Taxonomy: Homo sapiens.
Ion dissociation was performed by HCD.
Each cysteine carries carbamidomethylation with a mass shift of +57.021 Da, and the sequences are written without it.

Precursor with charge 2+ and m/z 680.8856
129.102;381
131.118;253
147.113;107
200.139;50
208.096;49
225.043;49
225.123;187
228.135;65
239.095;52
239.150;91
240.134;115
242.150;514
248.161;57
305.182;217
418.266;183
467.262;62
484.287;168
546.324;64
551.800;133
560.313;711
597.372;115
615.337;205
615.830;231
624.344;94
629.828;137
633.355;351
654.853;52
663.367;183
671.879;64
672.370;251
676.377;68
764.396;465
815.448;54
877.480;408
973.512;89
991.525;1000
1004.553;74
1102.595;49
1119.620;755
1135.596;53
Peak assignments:
m/z 129.102: y1-H2O
m/z 147.113: y1
m/z 200.139: int(NL-CO)
m/z 225.123: b2-NH3
m/z 228.135: int(NL)
m/z 242.150: b2
m/z 248.161: y2
m/z 305.182: y3
m/z 418.266: y4
m/z 467.262: b4-NH3
m/z 484.287: b4
m/z 546.324: y5
m/z 551.800: y10-NH3++
m/z 560.313: y10++
m/z 597.372: b5
m/z 633.355: y6
m/z 671.879: precursor-H2O++
m/z 672.370: precursor-NH3++
m/z 764.396: y7
m/z 815.448: b7
m/z 877.480: y8
m/z 973.512: y9-H2O
m/z 991.525: y9
m/z 1102.595: y10-NH3
m/z 1119.620: y10
ID: QIKNLMSQLGTK - 0.90; alternatively IQKNLMSQLGTK - 0.05
Elemental formula: C58H105N17O18S
Intensity explained: 79%
Backbone bonds with an ion: 10 of 11
Source protein: Syntaxin-12 (STX12, Q86Y82)
Protein's organism: Homo sapiens
Neutral mass: 1359.757 Da
Residues whose order the peaks leave open: Q1-I2